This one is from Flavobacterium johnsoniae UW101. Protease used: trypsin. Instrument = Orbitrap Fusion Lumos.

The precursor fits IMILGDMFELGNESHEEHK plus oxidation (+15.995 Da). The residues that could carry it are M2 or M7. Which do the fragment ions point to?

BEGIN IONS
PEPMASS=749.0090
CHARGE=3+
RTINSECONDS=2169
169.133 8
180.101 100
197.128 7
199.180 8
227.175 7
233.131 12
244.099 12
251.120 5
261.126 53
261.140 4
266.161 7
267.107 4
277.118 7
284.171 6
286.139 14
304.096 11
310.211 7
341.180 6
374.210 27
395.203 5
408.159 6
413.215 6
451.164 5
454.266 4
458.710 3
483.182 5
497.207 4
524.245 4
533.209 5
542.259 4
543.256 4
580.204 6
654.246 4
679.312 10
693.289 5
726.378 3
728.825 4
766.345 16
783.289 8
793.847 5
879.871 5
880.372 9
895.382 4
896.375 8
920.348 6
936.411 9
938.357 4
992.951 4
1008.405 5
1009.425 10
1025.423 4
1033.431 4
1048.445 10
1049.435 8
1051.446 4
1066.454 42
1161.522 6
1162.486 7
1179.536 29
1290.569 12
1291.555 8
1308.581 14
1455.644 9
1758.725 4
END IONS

With the modification on M2 there is a fit to b2 at 261.126, b3 at 374.210 and y16 2+ at 936.411; with it on M7 there is not. It sits on M2: IM(+15.99)ILGDMFELGNESHEEHK.

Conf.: 99%
What each peak is: 197.13 [b2-CH4SO], 199.18 [internal-IL-CO], 227.18 [internal-IL], 233.13 [a2], 261.13 [b2], 266.16 [y2-H2O], 267.11 [internal-HE], 277.12 [internal-FE], 284.17 [y2], 286.14 [internal-LGD], 304.10 [internal-GDM], 310.21 [b3-CH4SO], 374.21 [b3], 395.20 [y3-H2O], 408.16 [internal-MFE], 413.22 [y3], 451.16 [internal-GDMF], 483.18 [internal-ESHE], 524.25 [y4-H2O], 533.21 [internal-HEEH], 542.26 [y4], 679.31 [y5], 726.38 [b7-CH4SO], 766.35 [y6], 793.85 [y13 2+], 879.87 [y15 2+], 880.37 [y15 2+ 13C], 895.38 [y7], 936.41 [y16 2+], 992.95 [y17 2+], 1009.43 [y8], 1048.45 [y9-H2O], 1049.44 [y9-NH3], 1066.45 [y9], 1161.52 [y10-H2O], 1179.54 [y10], 1290.57 [y11-H2O], 1291.56 [y11-NH3], 1308.58 [y11], 1455.64 [y12], 1758.73 [y15]